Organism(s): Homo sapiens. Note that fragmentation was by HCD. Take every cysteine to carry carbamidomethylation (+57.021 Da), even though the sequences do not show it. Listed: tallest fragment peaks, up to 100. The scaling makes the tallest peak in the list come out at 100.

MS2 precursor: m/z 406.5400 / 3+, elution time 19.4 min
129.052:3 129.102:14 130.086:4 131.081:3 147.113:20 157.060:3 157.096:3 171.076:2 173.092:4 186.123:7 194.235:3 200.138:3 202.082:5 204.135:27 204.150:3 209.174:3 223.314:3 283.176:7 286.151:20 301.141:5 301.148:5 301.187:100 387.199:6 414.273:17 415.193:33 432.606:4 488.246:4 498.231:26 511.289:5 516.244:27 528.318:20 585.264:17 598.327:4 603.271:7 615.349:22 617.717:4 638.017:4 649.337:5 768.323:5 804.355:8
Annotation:
mz,ion
147.113,y1+
204.135,y2+
301.187,y3+
414.273,y4+
528.318,y5+
615.349,y6+
286.151,b2+
415.193,b3+
516.244,b4+
603.271,b5+
804.355,b7+
129.102,y1-H2O+
130.086,y1-NH3+
186.123,y2-H2O+
283.176,y3-H2O+
511.289,y5-NH3+
598.327,y6-NH3+
498.231,b4-H2O+
585.264,b5-H2O+
387.199,a3+
488.246,a4+
202.082,int SN
Putative IDs:
#1 REETSSNLPGK | 99%
PTMs: none; Formula: C49H84N16O20; Protein's organism: Homo sapiens; Stretches of unproven order: R1-E2